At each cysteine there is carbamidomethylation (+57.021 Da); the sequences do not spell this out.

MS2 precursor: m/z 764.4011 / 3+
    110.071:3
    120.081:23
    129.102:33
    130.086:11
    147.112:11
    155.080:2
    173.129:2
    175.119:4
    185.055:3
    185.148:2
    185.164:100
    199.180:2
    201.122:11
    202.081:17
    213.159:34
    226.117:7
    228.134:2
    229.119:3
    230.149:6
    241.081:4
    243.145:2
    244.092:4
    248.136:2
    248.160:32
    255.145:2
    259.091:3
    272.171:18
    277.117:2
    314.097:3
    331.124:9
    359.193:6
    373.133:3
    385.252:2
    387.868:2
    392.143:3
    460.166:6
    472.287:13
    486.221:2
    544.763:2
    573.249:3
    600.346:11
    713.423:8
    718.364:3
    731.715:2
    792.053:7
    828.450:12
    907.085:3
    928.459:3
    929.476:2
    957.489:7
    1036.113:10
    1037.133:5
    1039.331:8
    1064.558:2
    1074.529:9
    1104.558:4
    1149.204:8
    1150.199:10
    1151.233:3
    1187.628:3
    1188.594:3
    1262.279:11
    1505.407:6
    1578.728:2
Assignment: KLFEAEQLDLFEDIQSLPR
Confidence in the match: near certain
Molecular formula: C104H163N25O33 | Precursor mass error: -1.3 ppm | Explained intensity: 23% | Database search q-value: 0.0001
Identified fragments: 120.081 immonium F | 272.171 y2 | 472.287 y4 | 828.450 y7 | 600.346 y5 | 1074.529 b9 | 713.423 y6 | 957.489 y8 | 175.119 y1 | 1104.558 y9 | 1187.628 b10 | 718.364 b6 | 392.143 int FED | 255.145 y2-NH3 | 228.134 y4-NH3++ | 1578.728 b13 | 385.252 y3

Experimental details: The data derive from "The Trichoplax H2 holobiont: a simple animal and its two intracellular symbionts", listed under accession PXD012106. Sample source (organism): Trichoplax sp. H2. Sample conditions: material: whole animals. Proteolysis: trypsin. Spectra were acquired by HCD fragmentation; the instrument was Q Exactive.